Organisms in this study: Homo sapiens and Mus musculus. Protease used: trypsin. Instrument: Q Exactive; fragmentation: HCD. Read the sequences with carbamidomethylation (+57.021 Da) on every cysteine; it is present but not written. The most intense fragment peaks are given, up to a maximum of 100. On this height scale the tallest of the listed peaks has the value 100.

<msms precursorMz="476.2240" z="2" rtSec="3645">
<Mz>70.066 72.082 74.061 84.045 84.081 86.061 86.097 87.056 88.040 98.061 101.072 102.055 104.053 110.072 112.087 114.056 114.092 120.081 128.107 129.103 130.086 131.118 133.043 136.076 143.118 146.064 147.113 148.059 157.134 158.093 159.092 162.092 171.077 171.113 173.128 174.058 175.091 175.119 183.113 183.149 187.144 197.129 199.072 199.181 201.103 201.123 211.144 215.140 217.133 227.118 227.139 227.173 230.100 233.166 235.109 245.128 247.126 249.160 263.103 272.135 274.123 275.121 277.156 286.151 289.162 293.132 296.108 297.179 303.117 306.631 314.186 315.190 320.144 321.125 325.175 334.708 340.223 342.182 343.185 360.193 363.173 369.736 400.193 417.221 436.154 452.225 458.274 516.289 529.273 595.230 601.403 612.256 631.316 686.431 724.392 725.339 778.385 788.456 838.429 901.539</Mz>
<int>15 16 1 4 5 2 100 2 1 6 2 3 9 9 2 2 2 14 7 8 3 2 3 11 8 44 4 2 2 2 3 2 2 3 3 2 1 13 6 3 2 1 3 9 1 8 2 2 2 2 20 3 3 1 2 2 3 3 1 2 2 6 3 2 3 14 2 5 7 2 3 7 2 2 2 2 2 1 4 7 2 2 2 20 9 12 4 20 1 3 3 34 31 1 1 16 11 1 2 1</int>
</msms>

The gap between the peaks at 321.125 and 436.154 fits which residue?
Delta = 115.029; match: aspartate (D) (residue mass 115.027).

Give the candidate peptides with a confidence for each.
[Delta:H(2)C(2)]-M[Oxidation]FDVGGQR - 0.90

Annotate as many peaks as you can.
175.119 y1+
417.221 y4+
516.289 y5+
631.316 y6+
778.385 y7+
174.058 b1+
321.125 b2+
436.154 b3+
158.093 y1-NH3+
286.151 y2-NH3+
400.193 y4-NH3+
303.117 b2-H2O+
146.064 a1+
293.132 a2+
72.082 immonium V
84.045 immonium Q-NH3
88.040 immonium D
101.072 immonium Q
104.053 immonium M
112.087 immonium R-NH3
120.081 immonium F

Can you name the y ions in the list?
y1, y4, y5, y6 and y7.

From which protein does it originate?
Guanine nucleotide-binding protein G(s) subunit alpha isoforms short (GNAS, P63092, Homo sapiens), residues 221 to 228; it is shared, with other genes numbering 14.

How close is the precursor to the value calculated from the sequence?
The expected m/z is 476.2213, making the error +5.7 ppm.

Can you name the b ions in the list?
b1, b2 and b3.